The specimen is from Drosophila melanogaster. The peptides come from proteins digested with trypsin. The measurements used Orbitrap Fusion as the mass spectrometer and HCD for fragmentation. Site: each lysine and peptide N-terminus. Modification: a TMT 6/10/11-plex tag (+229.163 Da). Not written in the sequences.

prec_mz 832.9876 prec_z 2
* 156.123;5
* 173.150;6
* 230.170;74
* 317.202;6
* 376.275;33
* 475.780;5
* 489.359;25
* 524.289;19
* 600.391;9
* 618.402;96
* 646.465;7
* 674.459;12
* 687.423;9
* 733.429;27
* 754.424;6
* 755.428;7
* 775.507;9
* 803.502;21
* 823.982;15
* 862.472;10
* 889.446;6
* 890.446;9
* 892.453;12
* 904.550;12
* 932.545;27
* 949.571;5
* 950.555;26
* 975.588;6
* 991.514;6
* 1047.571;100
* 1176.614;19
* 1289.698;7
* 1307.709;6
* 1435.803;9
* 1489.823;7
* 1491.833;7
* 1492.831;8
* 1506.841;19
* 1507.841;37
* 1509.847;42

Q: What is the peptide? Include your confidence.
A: SKEEDELK - 99%

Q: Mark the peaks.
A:
y_1+: 376.28
y_2+: 489.36
y_3+: 618.40
y_4+: 733.43
y_5+: 862.47
y_6+: 991.51
b_1+: 317.20
b_2+: 674.46
b_3+: 803.50
b_4+: 932.55
b_5+: 1047.57
b_5++: 524.29
b_6+: 1176.61
b_7+: 1289.70
y_3-H2O+: 600.39
a_2+: 646.47
a_3+: 775.51
a_4+: 904.55
precursor-H2O++: 823.98
tag ion: 230.17

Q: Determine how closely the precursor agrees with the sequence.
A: The computed m/z is 832.9873; the error is therefore +0.3 ppm.

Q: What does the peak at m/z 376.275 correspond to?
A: The m/z 376.275 peak is y_1+, meaning the last residue (K), charge 1+.